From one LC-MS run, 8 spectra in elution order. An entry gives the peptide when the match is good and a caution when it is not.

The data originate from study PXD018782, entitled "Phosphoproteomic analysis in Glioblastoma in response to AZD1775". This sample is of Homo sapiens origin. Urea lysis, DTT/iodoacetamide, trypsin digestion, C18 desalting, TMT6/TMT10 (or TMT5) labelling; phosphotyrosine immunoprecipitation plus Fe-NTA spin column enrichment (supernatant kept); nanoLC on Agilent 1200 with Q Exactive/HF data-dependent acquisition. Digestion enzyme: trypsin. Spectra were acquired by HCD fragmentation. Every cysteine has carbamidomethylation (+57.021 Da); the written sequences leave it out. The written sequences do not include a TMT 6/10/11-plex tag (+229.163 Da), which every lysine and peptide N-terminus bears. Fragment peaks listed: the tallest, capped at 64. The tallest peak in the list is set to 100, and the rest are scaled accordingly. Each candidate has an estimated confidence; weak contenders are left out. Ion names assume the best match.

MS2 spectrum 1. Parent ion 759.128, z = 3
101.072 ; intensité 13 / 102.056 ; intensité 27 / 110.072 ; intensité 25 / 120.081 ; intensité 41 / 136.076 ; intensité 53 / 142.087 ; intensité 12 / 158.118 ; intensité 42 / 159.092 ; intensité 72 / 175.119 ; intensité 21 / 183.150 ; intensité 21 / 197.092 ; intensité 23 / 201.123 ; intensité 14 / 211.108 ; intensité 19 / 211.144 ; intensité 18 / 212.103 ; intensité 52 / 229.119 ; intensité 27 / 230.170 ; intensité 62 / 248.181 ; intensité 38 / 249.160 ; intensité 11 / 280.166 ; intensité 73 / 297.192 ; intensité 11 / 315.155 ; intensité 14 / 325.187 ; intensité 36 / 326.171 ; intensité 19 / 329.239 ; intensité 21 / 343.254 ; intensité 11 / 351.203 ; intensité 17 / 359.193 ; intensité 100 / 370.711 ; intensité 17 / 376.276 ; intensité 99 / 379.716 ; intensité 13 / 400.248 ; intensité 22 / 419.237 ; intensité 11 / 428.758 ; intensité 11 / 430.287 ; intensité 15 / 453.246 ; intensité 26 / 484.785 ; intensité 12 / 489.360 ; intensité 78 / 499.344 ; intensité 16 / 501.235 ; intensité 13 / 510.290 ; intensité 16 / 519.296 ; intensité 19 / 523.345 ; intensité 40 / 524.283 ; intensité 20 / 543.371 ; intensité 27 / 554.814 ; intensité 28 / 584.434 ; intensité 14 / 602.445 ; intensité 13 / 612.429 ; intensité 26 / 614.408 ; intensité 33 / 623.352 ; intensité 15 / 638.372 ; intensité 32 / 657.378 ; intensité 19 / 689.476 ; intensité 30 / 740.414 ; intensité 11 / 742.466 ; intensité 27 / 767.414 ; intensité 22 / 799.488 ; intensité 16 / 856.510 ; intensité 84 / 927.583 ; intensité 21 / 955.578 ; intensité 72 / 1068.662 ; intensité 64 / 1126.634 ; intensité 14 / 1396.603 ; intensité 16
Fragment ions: 376.276 (y1 +K), 489.360 (y2 +I), 602.445 (y3 +L), 689.476 (y4 +S), 329.239 (b1 +V), 657.378 (b4 +AEQ), 1126.634 (b9), 584.434 (y3-H2O), 740.414 (b5-H2O), 101.072 (imm Q), 102.056 (imm E), 136.076 (imm Y), 230.170 (intact tag)
Interpretation: VAEQTPLSALYLASLIK (0.90)
Protein match: Aldehyde dehydrogenase X, mitochondrial (ALDH1B1, P30837)
Position in protein: 210-226

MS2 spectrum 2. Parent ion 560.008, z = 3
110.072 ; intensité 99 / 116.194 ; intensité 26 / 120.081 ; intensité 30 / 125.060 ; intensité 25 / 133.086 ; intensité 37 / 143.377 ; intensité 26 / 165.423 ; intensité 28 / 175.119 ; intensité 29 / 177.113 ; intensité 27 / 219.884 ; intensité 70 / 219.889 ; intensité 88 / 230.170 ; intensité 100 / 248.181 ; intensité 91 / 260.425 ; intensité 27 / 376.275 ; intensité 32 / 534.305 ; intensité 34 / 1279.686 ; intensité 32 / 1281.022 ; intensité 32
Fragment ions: none
Interpretation: no reliable match

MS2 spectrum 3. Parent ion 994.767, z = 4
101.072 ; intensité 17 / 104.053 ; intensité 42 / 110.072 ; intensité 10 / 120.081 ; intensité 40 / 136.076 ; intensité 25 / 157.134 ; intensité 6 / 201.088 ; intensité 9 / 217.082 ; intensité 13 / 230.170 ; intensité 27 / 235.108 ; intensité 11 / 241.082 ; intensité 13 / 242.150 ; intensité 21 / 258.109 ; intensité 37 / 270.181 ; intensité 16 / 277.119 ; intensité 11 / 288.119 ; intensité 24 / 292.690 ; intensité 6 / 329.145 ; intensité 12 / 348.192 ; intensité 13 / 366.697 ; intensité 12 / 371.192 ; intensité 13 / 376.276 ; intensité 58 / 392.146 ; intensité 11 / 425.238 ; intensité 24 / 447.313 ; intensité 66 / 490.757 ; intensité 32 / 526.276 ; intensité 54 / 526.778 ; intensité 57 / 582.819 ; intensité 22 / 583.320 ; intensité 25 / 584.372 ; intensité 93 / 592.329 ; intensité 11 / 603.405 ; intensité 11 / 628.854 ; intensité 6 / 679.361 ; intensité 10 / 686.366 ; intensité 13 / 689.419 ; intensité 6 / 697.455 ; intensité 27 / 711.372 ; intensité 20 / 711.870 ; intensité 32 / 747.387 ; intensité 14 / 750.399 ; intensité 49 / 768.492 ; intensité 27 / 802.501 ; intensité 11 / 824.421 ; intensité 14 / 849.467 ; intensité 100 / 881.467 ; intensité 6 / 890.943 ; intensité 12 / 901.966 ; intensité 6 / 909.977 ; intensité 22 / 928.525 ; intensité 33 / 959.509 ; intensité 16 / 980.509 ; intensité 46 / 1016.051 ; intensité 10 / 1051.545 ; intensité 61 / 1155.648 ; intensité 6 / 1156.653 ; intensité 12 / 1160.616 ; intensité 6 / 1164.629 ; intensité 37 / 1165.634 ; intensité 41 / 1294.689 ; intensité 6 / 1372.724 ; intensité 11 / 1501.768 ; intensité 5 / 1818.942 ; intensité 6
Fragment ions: 376.276 (y1 +K), 447.313 (y2 +A), 584.372 (y3 +H), 292.690 (y3 2+), 697.455 (y4 +I), 768.492 (y5 +A), 928.525 (y6 +C), 1155.648 (y8 +NL), 628.854 (y9 2+ +T), 686.366 (y10 2+ +D), 824.421 (y12 2+ +FE), 592.329 (b3 +FQS), 242.150 (AIG internal), 270.181 (LVG internal), 288.119 (EAS internal), 329.145 (QEA internal), 371.192 (LQE internal), 392.146 (FED internal), 101.072 (imm Q), 110.072 (imm H), 120.081 (imm F), 136.076 (imm Y), 230.170 (intact tag)
Interpretation: FQSAAIGALQEASEAY[Phospho]LVGLFEDTNLCAIHAK (0.80) / FQSAAIGALQEAS[Phospho]EAYLVGLFEDTNLCAIHAK (0.10)
Positional isomers that this scan does not fully resolve.
Protein match: Histone H3.3 (H3-3A, P84243)
Position in protein: 85-116

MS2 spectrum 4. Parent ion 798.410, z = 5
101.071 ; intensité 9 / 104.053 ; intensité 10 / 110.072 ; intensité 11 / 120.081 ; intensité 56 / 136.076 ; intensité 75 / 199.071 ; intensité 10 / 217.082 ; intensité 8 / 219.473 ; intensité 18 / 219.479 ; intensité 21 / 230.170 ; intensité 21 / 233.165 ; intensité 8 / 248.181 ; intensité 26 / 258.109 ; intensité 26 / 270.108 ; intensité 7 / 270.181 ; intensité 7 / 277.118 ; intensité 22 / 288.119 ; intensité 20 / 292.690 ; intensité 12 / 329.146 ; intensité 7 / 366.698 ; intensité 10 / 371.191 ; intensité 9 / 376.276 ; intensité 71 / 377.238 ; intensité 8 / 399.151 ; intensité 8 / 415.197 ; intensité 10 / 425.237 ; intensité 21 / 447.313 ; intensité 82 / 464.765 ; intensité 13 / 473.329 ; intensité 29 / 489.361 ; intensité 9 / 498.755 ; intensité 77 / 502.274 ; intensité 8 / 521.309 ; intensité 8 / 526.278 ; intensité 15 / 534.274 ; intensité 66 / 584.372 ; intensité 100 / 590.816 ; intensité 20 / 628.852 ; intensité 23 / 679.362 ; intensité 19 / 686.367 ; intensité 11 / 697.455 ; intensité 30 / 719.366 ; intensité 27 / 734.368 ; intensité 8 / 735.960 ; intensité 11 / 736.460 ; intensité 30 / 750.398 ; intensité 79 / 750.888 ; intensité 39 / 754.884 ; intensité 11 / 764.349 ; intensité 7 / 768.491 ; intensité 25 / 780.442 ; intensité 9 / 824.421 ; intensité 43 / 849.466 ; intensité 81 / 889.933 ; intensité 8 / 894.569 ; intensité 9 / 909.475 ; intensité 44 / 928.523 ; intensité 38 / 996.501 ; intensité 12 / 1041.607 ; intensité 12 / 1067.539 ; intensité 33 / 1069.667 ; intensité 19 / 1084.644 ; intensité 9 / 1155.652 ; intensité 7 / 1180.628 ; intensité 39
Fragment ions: 376.276 (y1 +K), 447.313 (y2 +A), 584.372 (y3 +H), 292.690 (y3 2+), 697.455 (y4 +I), 768.491 (y5 +A), 928.523 (y6 +C), 464.765 (y6 2+), 1041.607 (y7 +L), 521.309 (y7 2+), 1155.652 (y8 +N), 628.852 (y9 2+ +T), 686.367 (y10 2+ +D), 750.888 (y11 2+ +E), 824.421 (y12 2+ +F), 909.475 (y14 2+ +GL), 377.238 (b1 +F), 679.362 (b4 +QSS), 750.398 (b5 +A), 849.466 (b6 +V), 996.501 (b7 +M[Oxidation]), 1067.539 (b8 +A), 1180.628 (b9 +L), 199.071 (SE-H2O internal), 217.082 (SE internal), 258.109 (QE internal), 270.108 (EAS-H2O internal), 270.181 (LVG internal), 277.118 (FE internal), 288.119 (EAS internal), 329.146 (QEA internal), 371.191 (LQE internal), 101.071 (imm Q), 104.053 (imm M), 110.072 (imm H), 120.081 (imm F), 136.076 (imm Y), 230.170 (intact tag)
Interpretation: FQSSAVM[Oxidation]ALQEASEAYLVGLFEDTNLCAIHAK (0.99)
Protein match: Histone H3.2 (H3C15, Q71DI3)
Position in protein: 85-116

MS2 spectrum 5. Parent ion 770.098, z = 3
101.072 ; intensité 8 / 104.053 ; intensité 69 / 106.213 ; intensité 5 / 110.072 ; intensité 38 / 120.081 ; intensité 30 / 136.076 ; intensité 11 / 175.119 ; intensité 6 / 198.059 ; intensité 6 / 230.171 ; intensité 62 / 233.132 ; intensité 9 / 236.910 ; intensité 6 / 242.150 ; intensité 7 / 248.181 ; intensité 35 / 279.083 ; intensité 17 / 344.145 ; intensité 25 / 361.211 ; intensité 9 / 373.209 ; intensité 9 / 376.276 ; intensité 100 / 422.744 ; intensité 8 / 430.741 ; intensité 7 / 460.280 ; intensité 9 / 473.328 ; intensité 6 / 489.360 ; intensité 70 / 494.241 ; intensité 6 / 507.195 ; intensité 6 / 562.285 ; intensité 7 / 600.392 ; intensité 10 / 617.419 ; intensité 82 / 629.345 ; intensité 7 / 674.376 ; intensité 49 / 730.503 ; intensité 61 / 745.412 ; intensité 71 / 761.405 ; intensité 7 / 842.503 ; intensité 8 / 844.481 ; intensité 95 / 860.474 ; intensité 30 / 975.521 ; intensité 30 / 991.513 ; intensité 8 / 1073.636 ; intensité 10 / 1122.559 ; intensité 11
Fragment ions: 376.276 (y1 +K), 489.360 (y2 +L), 617.419 (y3 +Q), 730.503 (y4 +L), 1073.636 (y7 +DDL), 361.211 (b1 +M), 460.280 (b2 +V), 674.376 (b4 +VD), 745.412 (b5 +A), 844.481 (b6 +V), 975.521 (b7 +M), 1122.559 (b8 +M[Oxidation]), 600.392 (y3-NH3), 242.150 (LQ internal), 279.083 (MM[Oxidation] internal), 344.145 (LDD internal), 507.195 (MM[Oxidation]LD internal), 101.072 (imm Q), 104.053 (imm M), 230.171 (intact tag)
Interpretation: MVVDAVMM[Oxidation]LDDLLQLK (0.95) / MVVDAVM[Oxidation]MLDDLLQLK (0.05)
Positional isomers that this scan does not fully resolve.
Protein match: T-complex protein 1 subunit eta (CCT7, Q99832)
Position in protein: 178-193

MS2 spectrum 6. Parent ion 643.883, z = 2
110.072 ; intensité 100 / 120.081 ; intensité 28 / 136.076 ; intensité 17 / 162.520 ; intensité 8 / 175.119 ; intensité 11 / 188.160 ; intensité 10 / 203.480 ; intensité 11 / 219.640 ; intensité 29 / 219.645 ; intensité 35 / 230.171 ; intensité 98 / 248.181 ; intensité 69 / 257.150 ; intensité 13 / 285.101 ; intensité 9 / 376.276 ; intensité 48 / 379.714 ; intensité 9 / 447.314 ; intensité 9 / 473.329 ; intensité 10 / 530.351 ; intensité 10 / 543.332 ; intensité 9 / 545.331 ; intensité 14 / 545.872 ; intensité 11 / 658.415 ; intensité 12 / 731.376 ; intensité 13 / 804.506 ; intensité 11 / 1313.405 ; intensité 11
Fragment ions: none
Interpretation: unidentified

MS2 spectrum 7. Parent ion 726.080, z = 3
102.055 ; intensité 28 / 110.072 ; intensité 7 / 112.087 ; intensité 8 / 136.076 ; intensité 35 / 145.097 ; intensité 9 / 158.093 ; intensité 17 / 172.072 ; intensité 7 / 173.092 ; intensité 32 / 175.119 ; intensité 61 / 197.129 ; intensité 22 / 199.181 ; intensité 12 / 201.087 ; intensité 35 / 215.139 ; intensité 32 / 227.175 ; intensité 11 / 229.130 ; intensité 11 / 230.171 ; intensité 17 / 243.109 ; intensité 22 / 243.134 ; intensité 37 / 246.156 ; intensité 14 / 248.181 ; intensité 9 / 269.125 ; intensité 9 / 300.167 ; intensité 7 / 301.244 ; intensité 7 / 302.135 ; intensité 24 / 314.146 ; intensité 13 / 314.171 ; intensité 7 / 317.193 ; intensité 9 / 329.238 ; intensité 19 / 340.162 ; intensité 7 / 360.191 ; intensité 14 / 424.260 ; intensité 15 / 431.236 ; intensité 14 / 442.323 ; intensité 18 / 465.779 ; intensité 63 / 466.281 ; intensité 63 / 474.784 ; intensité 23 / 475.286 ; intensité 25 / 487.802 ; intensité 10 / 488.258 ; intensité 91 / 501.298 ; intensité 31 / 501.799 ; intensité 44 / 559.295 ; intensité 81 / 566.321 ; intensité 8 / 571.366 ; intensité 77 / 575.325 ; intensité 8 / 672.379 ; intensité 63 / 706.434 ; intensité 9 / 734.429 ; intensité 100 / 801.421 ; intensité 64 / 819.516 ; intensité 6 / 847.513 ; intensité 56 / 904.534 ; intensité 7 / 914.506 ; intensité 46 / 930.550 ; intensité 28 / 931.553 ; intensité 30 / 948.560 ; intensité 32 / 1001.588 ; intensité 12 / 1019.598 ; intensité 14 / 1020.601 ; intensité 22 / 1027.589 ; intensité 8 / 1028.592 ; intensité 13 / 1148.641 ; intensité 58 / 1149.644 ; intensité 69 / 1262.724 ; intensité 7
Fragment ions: none
Interpretation: none found

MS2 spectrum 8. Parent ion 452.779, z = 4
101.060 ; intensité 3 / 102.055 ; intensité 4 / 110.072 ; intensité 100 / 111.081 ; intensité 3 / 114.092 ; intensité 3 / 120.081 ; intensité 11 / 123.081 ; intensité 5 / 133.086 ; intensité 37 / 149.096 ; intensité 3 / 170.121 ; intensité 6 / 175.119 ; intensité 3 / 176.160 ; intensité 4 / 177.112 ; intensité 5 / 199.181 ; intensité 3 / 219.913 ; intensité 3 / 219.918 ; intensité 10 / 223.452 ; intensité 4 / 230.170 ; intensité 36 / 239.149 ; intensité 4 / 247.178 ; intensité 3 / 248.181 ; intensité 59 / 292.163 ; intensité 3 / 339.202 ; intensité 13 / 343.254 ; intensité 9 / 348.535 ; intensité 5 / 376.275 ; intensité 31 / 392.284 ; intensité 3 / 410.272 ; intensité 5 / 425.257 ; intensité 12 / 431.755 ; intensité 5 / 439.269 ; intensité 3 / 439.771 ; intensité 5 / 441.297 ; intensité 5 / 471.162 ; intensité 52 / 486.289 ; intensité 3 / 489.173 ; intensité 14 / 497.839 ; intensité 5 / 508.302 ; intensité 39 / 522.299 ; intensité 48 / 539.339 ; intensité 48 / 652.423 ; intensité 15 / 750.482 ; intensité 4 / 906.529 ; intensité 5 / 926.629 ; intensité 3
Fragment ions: 376.275 (y1 +K), 539.339 (y2 +Y), 652.423 (y3 +L), 343.254 (b1 +I), 230.170 (intact tag)
Interpretation: ICLDLQALLYK (0.90)
Protein match: Platelet factor 4 variant (PF4V1, P10720)
Position in protein: 85-95